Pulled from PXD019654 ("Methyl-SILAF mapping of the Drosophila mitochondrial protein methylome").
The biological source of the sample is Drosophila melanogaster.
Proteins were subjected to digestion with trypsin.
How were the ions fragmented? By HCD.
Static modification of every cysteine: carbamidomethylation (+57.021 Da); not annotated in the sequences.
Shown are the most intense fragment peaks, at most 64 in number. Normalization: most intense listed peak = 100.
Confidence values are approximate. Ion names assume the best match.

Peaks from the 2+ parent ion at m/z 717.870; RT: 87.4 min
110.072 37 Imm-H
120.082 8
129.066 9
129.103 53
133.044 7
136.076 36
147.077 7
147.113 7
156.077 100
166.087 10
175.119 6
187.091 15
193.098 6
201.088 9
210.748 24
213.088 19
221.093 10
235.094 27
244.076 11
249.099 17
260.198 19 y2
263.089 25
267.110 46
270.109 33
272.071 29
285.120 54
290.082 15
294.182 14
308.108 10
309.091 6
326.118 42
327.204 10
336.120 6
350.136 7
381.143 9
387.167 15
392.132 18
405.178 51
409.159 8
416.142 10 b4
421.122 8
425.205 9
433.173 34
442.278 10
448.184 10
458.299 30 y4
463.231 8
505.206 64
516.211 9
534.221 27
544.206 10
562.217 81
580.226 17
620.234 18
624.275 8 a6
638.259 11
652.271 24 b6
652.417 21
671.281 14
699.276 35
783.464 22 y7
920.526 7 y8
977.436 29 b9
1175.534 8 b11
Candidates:
  DDGQVHPLDPTKL (0.90)
Modified residues: none; Molecular formula: C62H99N17O22; Calculated mass: 1433.7151 Da; Explained intensity: 14%; Backbone bonds with an ion: 5 of 12; Species: Drosophila melanogaster; Neutral mass: 1433.725 Da; Residues the ladder does not order: D1-Q4, P7-D9, P10-T11, K12-L13